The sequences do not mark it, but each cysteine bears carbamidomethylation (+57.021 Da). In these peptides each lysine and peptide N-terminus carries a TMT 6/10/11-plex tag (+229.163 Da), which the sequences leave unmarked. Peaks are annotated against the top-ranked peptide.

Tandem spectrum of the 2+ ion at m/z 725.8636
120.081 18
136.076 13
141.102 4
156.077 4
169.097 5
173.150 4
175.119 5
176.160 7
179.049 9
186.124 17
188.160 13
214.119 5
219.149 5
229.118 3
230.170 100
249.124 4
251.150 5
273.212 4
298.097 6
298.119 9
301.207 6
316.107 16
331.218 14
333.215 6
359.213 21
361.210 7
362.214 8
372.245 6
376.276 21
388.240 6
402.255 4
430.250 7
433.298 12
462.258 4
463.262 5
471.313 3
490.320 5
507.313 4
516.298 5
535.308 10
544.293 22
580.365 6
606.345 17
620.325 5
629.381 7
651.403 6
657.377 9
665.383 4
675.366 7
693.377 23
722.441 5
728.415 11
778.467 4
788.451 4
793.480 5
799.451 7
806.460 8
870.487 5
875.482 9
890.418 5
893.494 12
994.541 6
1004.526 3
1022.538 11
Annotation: [(120.081, "F immonium"), (179.049, "y1+"), (230.170, "intact tag"), (298.097, "y2-H2O+"), (316.107, "y2+"), (388.240, "b2+"), (507.313, "a3+"), (535.308, "b3+"), (606.345, "b4+"), (665.383, "a5+"), (675.366, "b5-H2O+"), (693.377, "b5+"), (778.467, "a6+"), (788.451, "b6-H2O+"), (806.460, "b6+"), (875.482, "b7-H2O+"), (893.494, "b7+"), (994.541, "a8+"), (1004.526, "b8-H2O+"), (1022.538, "b8+")]
Candidate: GTFASLSELHC
Probability: 98%
Error: +0.1 ppm | Share of listed intensity explained: 45% | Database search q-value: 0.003 | Precursor neutral mass: 1449.713 Da | Termini: one end was not made by the enzyme | Residues whose order the peaks leave open: G1-T2

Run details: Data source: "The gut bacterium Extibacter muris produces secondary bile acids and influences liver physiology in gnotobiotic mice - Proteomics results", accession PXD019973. Species of origin: Mus musculus. Sample conditions: material: liver. Enzyme used for proteolysis: trypsin. For these measurements the instrument was Q Exactive HF.